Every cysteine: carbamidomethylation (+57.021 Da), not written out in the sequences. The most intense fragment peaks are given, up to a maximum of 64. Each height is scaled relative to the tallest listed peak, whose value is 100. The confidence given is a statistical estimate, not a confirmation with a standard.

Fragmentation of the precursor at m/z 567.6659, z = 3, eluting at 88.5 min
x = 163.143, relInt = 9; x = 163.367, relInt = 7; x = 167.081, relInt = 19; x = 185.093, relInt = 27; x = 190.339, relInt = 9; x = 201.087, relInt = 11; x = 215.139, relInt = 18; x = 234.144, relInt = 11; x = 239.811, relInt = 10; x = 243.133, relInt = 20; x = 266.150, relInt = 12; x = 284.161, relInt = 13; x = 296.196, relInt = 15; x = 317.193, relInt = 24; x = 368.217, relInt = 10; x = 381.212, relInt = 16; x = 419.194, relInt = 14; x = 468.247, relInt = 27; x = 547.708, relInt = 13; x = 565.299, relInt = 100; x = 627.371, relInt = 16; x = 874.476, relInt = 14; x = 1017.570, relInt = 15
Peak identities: {"234.14": "y2", "381.21": "y3", "468.25": "y4", "565.30": "y5", "627.37": "b6", "296.20": "b3-H2O", "167.08": "internal PS-H2O", "185.09": "internal PS", "201.09": "internal EA", "215.14": "internal TL", "243.13": "internal IE", "266.15": "internal PSV-H2O", "284.16": "internal PSV", "419.19": "internal PSFS"}
Sequence: VTLIEALPSVLPSFSK [fairly high]
PTMs: none
Formula: C80H133N17O23
Error: -0.1 ppm
Precursor neutral mass: 1699.976 Da
Order not shown by the fragments: V1-A6, L7-L11, S15-K16

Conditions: The sample was prepared from Madurella mycetomatis. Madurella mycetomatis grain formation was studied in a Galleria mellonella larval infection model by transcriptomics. Conditions of this sample: strain: MM55; material: mycelia; treatment: iron limitation; time: 7 days; medium: iron-deplete yeast nitrogen base with glucose and glutamine, pH 6.5; extract: SDS lysate, FASP tryptic digest. Digestion protease: trypsin. Spectra were recorded on Q Exactive using HCD fragmentation.